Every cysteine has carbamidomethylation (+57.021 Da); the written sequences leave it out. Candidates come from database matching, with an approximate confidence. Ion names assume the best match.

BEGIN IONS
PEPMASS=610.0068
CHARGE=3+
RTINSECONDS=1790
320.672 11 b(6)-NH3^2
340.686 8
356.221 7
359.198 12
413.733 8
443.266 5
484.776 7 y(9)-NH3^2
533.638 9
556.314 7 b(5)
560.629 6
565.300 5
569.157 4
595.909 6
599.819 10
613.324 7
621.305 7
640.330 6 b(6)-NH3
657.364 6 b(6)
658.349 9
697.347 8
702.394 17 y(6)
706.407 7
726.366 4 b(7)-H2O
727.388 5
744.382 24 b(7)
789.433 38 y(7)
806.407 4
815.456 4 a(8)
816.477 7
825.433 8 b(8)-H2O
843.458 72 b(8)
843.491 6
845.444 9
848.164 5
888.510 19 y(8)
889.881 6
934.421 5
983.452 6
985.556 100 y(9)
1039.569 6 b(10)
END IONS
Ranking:
1. KALENTSVPVSALLEEK, probable
Formula: C80H138N20O28
Precursor error: -0.2 ppm
Share of listed intensity explained: 66%
Backbone bonds with an ion: 7 of 16
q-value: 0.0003

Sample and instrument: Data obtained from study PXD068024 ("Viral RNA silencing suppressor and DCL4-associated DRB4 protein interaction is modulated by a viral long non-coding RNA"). Sample species: Nicotiana benthamiana. Conditions of this sample: material: leaf; treatment: TurboID-EYFP-p14 (bait); extract: streptavidin enrichment of biotinylated proteins; dose: 200 µM biotin; time: 40 h post-infiltration plus 6 h biotin; method: timsTOF Pro 2, DDA. The digesting enzyme was trypsin.